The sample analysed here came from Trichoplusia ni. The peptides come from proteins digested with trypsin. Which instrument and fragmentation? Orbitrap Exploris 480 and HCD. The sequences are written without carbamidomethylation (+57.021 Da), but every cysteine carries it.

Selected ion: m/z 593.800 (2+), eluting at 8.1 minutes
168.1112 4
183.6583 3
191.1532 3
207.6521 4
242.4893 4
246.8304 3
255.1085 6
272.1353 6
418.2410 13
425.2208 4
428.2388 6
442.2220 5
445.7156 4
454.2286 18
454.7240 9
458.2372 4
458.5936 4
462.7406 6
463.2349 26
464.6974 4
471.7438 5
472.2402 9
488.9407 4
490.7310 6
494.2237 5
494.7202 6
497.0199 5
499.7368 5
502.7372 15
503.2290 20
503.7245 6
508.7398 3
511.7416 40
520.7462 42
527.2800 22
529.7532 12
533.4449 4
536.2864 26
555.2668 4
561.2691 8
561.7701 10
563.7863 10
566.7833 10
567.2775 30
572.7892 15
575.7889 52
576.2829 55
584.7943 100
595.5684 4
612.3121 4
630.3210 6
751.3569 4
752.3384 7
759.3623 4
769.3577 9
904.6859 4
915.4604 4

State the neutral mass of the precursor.
M = (m/z − 1.00728) × 2 = 1185.585 Da.

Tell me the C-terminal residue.
K, lysine.

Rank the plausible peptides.
DRREPDRDK
Confidence: 99%

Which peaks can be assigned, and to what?
ion	m/z
y3	418.2410
y5	630.3210
y6	759.3623
y7	915.4604
y7^2+	458.2372
y8^2+	536.2864
b2	272.1353
b3	428.2388
b6	769.3577
b7^2+	463.2349
b8^2+	520.7462
y5-18	612.3121
y8-18^2+	527.2800
b2-17	255.1085
b6-17	752.3384
b7-18^2+	454.2286
b7-17^2+	454.7240
b8-18^2+	511.7416
precursor-18^2+	584.7943